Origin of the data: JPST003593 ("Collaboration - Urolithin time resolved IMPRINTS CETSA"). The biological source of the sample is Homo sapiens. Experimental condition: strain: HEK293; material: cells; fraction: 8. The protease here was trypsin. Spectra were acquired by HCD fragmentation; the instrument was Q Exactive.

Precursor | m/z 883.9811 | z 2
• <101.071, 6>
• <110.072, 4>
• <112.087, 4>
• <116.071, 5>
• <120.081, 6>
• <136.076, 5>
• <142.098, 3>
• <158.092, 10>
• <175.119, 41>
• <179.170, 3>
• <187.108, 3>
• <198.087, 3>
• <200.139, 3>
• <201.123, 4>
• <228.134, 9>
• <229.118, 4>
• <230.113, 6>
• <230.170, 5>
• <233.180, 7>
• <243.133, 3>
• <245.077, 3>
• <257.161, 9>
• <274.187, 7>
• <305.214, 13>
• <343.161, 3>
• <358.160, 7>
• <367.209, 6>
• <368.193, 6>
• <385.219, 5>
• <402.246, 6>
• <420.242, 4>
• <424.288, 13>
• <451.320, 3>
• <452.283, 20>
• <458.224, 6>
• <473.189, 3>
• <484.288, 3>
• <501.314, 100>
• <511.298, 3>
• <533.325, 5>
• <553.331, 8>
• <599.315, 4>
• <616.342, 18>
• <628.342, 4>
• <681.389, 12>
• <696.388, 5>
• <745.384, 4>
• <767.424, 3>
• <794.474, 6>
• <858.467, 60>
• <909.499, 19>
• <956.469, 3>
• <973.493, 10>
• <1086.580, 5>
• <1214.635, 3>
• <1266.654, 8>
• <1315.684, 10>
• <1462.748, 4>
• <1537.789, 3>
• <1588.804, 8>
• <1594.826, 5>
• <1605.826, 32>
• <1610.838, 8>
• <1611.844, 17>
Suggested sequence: [+304.2071]-FTQLDLEDVQVR, confident, 99%
Mods: a TMTpro tag on the N-terminus; Monoisotopic mass: 1765.9535 Da; Share of listed intensity explained: 75%; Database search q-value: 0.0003; Protein: Structural maintenance of chromosomes protein 4 (SMC4, Q9NTJ3); Species: Homo sapiens
Fragment assignments:
y1	175.119
y2	274.187
y3	402.246
y4	501.314
y5	616.342
y6	745.384
y7	858.467
y8	973.493
y9	1086.580
y10	1214.635
y11	1315.684
b1	452.283
b2	553.331
b3	681.389
b4	794.474
b5	909.499
b8	1266.654
y1-NH3	158.092
y2-NH3	257.161
y3-NH3	385.219
y4-NH3	484.288
y5-NH3	599.315
y8-NH3	956.469
a1	424.288
internal VQ-CO	200.139
internal LD-CO	201.123
internal VQ	228.134
internal LD	229.118
internal TQ	230.113
internal LE	243.133
internal ED	245.077
internal DVQ	343.161
internal DLE	358.160
internal TQLD	458.224
internal DLED	473.189
immonium Q	101.071
immonium R-NH3	112.087
immonium F	120.081
intact tag	305.214